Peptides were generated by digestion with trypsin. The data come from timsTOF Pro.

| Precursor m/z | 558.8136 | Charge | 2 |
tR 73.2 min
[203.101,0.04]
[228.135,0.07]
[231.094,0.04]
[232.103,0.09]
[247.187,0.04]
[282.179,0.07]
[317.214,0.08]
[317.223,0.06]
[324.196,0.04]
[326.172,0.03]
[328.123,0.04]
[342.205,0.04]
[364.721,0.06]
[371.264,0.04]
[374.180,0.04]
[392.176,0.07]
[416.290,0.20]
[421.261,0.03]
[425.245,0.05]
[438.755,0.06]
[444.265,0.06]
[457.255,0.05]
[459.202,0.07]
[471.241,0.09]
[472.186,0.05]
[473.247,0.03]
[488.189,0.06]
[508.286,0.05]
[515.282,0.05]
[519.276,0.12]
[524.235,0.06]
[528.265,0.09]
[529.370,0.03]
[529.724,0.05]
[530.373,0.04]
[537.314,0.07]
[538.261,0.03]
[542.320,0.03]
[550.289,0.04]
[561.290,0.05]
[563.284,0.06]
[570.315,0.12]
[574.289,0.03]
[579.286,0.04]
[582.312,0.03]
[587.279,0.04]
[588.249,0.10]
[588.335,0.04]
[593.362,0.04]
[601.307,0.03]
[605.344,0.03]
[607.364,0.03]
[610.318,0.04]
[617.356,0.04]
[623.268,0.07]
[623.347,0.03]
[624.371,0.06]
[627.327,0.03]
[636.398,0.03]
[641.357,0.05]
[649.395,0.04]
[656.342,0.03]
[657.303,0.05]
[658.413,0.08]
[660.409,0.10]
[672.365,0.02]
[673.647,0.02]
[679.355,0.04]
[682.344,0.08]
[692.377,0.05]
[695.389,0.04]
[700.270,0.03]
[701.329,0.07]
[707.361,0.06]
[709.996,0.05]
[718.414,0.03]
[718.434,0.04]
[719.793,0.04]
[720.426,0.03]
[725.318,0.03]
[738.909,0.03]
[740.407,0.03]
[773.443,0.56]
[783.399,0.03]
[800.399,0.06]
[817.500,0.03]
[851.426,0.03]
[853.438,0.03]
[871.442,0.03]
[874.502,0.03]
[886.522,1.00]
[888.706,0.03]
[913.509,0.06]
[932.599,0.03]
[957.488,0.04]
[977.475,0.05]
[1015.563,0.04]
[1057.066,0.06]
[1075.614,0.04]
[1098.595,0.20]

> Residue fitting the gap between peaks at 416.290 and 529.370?
With a residue mass of 113.084, leucine or isoleucine (L/I) matches the gap of 113.080.

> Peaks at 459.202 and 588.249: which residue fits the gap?
The gap comes to 129.047. The residue that fits is glutamate (E), residue mass 129.043.

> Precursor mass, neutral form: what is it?
1115.613 Da, i.e. (m/z − 1.00728) × 2.

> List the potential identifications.
TELDELVAVK
Probability correct: 99%

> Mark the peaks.
203.101 is a2 | 231.094 is b2 | 317.214 is y3 | 326.172 is b3-H2O | 416.290 is y4 | 459.202 is b4 | 471.241 is int(LDEL) | 508.286 is y9 2+ | 529.370 is y5 | 550.289 is prec-NH3 2+ | 588.249 is b5 | 658.413 is y6 | 701.329 is b6 | 773.443 is y7 | 800.399 is b7 | 853.438 is b8-H2O | 871.442 is b8 | 886.522 is y8 | 1015.563 is y9